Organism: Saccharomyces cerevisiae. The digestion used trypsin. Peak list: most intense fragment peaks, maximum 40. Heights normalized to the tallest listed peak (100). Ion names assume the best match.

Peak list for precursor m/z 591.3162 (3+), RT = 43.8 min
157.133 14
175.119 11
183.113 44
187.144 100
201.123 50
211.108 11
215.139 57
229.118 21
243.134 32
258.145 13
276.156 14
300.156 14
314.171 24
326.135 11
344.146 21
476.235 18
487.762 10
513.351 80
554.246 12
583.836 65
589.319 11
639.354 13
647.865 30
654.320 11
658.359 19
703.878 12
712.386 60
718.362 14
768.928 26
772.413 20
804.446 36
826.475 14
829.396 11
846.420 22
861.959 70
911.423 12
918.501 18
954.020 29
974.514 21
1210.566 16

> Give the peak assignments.
* 276.156 = y2 +EK
* 476.235 = y4 +AE
* 589.319 = y5 +I
* 718.362 = y6 +E
* 846.420 = y7 +Q
* 974.514 = y8 +K
* 487.762 = y8++
* 658.359 = y11++ +DLL
* 772.413 = y13++ +DL
* 229.118 = b2 +EV
* 344.146 = b3 +D
* 258.145 = y2-H2O
* 829.396 = y7-NH3
* 211.108 = b2-H2O
* 326.135 = b3-H2O
* 554.246 = b5-H2O
* 201.123 = a2
* 314.171 = internal-EIA

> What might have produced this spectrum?
* EVDLDLLKQEIAEEK, near certain, 99%

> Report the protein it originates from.
General amino-acid permease GAP1 (GAP1, P19145), residues 571 to 585.